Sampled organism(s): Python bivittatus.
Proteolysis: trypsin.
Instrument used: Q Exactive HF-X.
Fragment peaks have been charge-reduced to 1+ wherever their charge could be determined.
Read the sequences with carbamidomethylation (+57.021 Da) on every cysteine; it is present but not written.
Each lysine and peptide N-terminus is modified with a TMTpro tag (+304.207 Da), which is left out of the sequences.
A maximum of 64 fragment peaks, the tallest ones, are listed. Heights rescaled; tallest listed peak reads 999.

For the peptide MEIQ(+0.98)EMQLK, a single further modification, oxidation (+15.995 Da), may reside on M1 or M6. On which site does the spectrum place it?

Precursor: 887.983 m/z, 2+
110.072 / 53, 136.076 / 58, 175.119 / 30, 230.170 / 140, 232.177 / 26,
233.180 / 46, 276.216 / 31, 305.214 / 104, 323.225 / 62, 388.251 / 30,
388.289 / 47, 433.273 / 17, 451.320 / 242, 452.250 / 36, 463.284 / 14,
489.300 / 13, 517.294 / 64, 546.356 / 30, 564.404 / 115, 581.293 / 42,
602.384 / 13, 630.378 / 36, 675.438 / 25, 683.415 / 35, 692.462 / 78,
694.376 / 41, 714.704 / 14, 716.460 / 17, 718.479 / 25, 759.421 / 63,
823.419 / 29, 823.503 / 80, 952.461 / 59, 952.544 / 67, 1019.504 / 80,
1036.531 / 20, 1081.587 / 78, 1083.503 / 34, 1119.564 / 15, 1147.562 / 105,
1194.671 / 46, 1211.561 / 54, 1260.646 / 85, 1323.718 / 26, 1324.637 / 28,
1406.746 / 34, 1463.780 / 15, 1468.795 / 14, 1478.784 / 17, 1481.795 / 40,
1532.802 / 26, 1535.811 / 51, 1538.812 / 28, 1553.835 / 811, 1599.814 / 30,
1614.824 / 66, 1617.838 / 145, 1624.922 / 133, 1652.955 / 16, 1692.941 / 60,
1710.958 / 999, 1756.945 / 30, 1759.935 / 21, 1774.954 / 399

y4 at 823.503, y5 at 952.544 and y6 at 1081.587: consistent with M1, not with M6. The site is M1: M(+15.99)EIQ(+0.98)EMQLK.

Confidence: 0.85
Competing matches: M(+15.99)ELQ(+0.98)EMQLK (prob. 0.15)
What each peak is, taking the likeliest candidate: 451.32 [y1 +K], 564.40 [y2 +L], 692.46 [y3 +Q], 823.50 [y4 +M], 952.54 [y5 +E], 1081.59 [y6 +Q(+0.98)], 1194.67 [y7 +I], 1323.72 [y8 +E], 452.25 [b1 +M(+15.99)], 581.29 [b2 +E], 694.38 [b3 +I], 823.42 [b4 +Q(+0.98)], 952.46 [b5 +E], 1083.50 [b6 +M], 1211.56 [b7 +Q], 1324.64 [b8 +L], 675.44 [y3-NH3], 517.29 [b2-CH4SO], 630.38 [b3-CH4SO], 759.42 [b4-CH4SO], 1019.50 [b6-CH4SO], 1147.56 [b7-CH4SO], 1260.65 [b8-CH4SO], 1774.95 [prec], 305.21 [tag ion]